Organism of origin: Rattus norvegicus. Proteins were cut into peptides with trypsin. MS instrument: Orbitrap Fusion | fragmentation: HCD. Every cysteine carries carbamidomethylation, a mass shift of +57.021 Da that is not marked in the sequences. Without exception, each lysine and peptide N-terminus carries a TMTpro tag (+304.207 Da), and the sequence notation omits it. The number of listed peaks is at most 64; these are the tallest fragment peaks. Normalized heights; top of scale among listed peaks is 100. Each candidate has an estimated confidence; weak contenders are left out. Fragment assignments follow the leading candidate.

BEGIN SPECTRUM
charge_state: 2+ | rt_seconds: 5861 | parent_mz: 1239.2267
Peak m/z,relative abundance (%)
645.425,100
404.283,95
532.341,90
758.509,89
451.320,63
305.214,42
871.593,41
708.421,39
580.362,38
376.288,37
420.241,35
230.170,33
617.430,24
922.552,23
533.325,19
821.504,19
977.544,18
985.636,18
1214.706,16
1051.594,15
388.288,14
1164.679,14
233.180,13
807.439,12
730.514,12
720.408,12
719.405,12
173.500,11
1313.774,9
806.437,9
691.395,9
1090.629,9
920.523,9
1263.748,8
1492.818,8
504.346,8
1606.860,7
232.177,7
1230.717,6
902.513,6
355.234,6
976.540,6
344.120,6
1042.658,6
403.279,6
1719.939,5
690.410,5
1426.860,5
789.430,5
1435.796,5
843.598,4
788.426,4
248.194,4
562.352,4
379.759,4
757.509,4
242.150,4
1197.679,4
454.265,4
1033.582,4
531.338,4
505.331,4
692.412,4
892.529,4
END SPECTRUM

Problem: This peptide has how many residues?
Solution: The peptide is 17 residues long.

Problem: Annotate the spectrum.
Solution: 451.320 y1+ +K, 580.362 y2+ +E, 708.421 y3+ +Q, 821.504 y4+ +L, 922.552 y5+ +T, 1051.594 y6+ +E, 1164.679 y7+ +L, 1263.748 y8+ +V, 1435.796 y10+ +GD, 1492.818 y11+ +G, 1606.860 y12+ +N, 1719.939 y13+ +L, 404.283 b1+ +V, 532.341 b2+ +Q, 645.425 b3+ +L, 758.509 b4+ +L, 871.593 b5+ +L, 985.636 b6+ +N, 1042.658 b7+ +G, 1214.706 b9+ +GD, 1313.774 b10+ +V, 1426.860 b11+ +L, 562.352 y2-H2O+, 690.410 y3-H2O+, 691.395 y3-NH3+, 1033.582 y6-H2O+, 1197.679 b9-NH3+, 376.288 a1+, 504.346 a2+, 617.430 a3+, 730.514 a4+, 843.598 a5+, 1230.717 precursor-NH3++, 242.150 int. QL, 344.120 int. NGGD, 355.234 int. QLL, 305.214 intact tag

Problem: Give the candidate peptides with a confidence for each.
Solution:
* VQLLLNGGDVLETLQEK 0.99

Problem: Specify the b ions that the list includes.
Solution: b1, b2, b3, b4, b5, b6, b7, b9, b10 and b11.